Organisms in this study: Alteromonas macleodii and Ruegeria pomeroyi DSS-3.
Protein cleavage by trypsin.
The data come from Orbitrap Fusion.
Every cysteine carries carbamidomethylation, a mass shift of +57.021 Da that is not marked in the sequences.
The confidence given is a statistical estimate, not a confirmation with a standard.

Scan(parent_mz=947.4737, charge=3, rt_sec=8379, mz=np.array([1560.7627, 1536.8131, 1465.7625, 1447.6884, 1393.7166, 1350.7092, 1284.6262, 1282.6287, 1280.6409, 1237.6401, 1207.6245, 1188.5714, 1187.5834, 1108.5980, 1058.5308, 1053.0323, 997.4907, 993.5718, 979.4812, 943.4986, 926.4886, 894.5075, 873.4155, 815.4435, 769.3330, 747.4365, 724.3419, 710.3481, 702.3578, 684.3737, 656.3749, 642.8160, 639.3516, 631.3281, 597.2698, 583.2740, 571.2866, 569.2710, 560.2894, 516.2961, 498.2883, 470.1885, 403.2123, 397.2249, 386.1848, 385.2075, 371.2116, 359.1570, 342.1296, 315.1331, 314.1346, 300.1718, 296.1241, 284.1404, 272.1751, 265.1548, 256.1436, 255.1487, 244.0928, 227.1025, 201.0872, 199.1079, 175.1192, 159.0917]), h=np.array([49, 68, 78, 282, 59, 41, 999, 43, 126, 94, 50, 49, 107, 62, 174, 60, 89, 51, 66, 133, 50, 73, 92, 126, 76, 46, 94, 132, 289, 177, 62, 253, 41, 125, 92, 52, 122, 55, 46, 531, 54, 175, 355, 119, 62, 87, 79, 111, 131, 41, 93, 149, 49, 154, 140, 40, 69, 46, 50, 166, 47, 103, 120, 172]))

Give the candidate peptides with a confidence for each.
WLAAELPESPWLYPEDQIADLPMR
Confidence: firm

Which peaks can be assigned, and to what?
y(11) (1284.6262), y(4) (516.2961), y(3) (403.2123), y(6) (702.3578), y(12) (1447.6884), y(11)(2+) (642.8160), b(6) (684.3737), PEDQ internal (470.1885), y(9) (1058.5308), Imm-W (159.0917), PE internal (227.1025), PW internal (284.1404), b(2) (300.1718), a(2) (272.1751), y(8) (943.4986), PESPWL internal (710.3481), PED internal (342.1296), y(7) (815.4435), b(11) (1280.6409), y(5) (631.3281), b(5) (571.2866), y(1) (175.1192), PWL internal (397.2249), y(10) (1187.5834), PE-28 internal (199.1079), y(12)(2+) (724.3419), PES internal (314.1346), PESPW internal (597.2698), b(9) (997.4907), LAAE internal (385.2075), b(3) (371.2116), PW-28 internal (256.1436), b(9)-18 (979.4812), a(6) (656.3749), y(3)-17 (386.1848), b(12) (1393.7166), y(4)-18 (498.2883), PEDQI internal (583.2740), y(8)-17 (926.4886), DQ internal (244.0928), y(13) (1560.7627), PES-18 internal (296.1241), AE internal (201.0872), PWLY internal (560.2894)

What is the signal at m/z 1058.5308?
mz=1058.5308; ion=y(9); description=the last 9 residues (DQIADLPMR), charge 1+

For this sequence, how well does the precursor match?
Computed m/z 947.4703, giving +3.6 ppm error.